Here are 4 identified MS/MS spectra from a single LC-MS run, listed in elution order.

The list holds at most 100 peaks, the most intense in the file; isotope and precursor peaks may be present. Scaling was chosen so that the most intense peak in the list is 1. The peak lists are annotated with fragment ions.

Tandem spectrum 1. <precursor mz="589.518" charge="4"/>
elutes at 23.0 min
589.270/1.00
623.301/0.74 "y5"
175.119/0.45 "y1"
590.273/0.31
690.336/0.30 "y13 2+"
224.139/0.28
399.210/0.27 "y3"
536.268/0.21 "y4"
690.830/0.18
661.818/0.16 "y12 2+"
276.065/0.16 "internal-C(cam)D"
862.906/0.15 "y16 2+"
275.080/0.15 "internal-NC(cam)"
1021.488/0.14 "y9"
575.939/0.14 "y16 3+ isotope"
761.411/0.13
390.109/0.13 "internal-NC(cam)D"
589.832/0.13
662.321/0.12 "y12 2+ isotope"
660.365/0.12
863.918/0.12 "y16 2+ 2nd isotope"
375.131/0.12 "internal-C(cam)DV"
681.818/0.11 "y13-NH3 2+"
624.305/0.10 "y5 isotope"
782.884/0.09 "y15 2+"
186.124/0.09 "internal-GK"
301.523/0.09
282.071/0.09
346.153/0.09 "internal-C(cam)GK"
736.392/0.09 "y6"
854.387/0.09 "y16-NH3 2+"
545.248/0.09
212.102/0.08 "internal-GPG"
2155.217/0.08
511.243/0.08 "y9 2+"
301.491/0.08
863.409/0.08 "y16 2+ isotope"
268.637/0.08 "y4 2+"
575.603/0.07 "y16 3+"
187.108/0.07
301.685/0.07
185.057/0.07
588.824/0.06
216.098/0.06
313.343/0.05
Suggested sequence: AANC(cam)DVC(cam)GKGPGFGNNISHSHR 0.90
Monoisotopic mass: 2354.0393 Da; Species: Streptomyces peucetius; Order not fixed by the main ion series: A1-V6, G8-K9, P11-F13, G14-N16, S20-H21

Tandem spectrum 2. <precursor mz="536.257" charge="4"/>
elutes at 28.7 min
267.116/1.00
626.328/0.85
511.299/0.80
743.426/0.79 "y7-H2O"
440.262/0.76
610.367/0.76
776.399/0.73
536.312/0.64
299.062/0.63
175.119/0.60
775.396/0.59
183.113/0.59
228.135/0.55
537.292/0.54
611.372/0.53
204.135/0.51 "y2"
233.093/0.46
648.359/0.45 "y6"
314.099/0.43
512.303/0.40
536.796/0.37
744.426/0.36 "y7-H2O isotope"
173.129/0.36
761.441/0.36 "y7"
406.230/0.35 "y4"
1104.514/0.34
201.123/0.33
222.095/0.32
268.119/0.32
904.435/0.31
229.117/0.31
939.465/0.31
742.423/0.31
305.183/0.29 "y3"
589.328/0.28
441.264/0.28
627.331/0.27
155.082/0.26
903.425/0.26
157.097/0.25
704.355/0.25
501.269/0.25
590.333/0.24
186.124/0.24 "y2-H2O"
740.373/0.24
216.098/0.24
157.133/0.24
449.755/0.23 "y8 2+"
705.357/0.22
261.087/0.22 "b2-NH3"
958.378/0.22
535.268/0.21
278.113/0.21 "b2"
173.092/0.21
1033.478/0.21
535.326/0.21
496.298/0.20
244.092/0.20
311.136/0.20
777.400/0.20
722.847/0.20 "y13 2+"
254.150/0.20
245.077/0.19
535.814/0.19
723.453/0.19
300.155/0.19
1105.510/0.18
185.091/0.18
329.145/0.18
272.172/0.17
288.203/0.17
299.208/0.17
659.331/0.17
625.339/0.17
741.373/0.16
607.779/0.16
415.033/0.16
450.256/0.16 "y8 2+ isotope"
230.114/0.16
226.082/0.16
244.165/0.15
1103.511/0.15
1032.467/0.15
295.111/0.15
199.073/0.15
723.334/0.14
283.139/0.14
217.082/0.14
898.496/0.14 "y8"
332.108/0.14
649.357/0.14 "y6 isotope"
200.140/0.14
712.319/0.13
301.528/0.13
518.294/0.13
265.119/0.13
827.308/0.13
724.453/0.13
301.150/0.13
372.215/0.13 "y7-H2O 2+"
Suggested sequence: YNEYKSQDSEHLLETTGK 0.99
Monoisotopic mass: 2140.9913 Da; Order not fixed by the main ion series: Y1-N2, E3-K5, S6-E10, L13-E14, G17-K18

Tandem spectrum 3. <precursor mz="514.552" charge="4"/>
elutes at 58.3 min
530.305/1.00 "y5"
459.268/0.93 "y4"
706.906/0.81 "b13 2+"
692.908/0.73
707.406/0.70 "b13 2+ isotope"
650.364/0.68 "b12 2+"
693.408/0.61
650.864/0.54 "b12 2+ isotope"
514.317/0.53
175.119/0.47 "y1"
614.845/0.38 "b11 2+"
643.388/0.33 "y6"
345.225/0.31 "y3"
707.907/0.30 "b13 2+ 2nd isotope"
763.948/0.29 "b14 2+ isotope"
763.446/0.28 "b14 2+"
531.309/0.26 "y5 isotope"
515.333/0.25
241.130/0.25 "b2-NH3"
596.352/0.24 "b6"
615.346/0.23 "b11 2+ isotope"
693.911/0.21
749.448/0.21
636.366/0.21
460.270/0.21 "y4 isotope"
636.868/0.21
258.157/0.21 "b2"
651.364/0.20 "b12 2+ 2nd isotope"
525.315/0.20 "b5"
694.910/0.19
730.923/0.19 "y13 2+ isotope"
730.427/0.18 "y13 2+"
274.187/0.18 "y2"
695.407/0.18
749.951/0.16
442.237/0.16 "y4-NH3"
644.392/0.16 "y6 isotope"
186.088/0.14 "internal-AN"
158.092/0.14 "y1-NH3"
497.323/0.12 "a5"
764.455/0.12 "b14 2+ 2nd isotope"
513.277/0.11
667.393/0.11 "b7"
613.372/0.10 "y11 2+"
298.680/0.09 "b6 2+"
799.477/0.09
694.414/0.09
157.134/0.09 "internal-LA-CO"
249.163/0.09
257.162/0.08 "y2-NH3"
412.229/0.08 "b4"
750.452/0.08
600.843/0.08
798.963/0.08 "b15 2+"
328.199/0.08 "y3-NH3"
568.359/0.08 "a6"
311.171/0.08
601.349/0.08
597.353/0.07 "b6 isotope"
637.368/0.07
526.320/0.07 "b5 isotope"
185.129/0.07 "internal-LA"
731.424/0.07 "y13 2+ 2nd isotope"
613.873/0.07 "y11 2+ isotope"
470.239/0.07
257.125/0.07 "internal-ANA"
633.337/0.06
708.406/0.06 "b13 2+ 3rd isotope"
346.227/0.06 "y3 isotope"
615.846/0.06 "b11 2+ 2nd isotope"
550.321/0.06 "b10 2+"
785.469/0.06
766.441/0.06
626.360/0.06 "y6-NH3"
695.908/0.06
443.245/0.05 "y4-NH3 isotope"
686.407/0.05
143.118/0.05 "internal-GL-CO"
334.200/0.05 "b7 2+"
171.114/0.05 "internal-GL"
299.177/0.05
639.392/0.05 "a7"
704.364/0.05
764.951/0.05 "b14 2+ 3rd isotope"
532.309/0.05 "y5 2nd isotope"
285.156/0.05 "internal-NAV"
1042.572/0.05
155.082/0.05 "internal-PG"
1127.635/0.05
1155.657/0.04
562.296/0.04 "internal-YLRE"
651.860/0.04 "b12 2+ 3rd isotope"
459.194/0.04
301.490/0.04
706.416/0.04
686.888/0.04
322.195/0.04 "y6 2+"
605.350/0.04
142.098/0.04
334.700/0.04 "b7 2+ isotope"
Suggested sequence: TRPGLAAYLREAILANAVR 0.99
Monoisotopic mass: 2054.1749 Da; Order not fixed by the main ion series: T1-R2, P3-G4, L9-R10

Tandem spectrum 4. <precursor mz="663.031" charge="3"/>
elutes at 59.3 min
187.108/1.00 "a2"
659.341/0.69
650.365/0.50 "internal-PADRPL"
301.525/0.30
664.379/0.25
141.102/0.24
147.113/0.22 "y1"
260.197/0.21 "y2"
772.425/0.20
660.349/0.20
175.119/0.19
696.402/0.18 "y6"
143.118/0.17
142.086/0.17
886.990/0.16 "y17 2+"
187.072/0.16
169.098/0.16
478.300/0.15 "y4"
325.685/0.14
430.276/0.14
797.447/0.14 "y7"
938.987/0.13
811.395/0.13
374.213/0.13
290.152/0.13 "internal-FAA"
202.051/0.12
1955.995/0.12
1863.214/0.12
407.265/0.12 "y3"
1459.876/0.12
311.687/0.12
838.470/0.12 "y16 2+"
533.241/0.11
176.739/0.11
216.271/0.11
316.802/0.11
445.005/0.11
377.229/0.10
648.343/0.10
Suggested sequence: DVPADRPLPAGTTFAAFLK 0.90
Monoisotopic mass: 1986.0575 Da; Order not fixed by the main ion series: D1-V2, A4-T12, F14-A15

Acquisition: Species of origin: Streptomyces peucetius subsp. caesius. The enzyme used for digestion was trypsin. Measured on Q Exactive HF (HCD).